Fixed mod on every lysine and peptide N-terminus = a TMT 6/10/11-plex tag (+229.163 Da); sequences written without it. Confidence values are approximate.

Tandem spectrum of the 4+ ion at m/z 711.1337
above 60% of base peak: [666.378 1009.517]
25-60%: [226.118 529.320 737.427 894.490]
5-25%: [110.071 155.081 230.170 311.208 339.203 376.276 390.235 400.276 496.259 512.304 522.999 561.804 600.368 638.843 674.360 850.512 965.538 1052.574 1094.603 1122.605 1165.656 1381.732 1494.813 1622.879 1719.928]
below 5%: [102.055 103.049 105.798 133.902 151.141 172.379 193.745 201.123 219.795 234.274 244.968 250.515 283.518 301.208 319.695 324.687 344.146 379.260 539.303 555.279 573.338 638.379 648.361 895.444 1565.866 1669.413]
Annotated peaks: {"immonium E": 102.055, "immonium H": 110.071, "internal-PG": 155.081, "internal-LS": 201.123, "internal-PGA": 226.118, "intact tag": 230.170, "b1": 301.208, "b4-H2O++": 324.687, "internal-LPGA": 339.203, "internal-LDD": 344.146, "y1": 376.276, "b5++": 390.235, "b2": 400.276, "b7-H2O++": 496.259, "y2-NH3": 512.304, "b3": 529.320, "internal-PGALSE": 555.279, "b8++": 561.804, "y3": 600.368, "a4": 638.379, "b10++": 638.843, "b4": 666.378, "b11++": 674.360, "y4": 737.427, "y5": 850.512, "b6": 894.490, "y6": 965.538, "b7": 1009.517, "y7": 1052.574, "a8": 1094.603, "b8": 1122.605, "y8": 1165.656, "y10": 1381.732, "y11": 1494.813, "y12": 1565.866, "y13": 1622.879, "y14": 1719.928}
Putative peptide: AVEHLDDLPGALSELSDLHAH[+15.9949]K [0.75]

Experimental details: In terms of species, the sample is from Canis lupus familiaris. Recorded for this sample: strain: MDCK-II. Proteins were cut into peptides with trypsin. The instrument used was Orbitrap Fusion Lumos.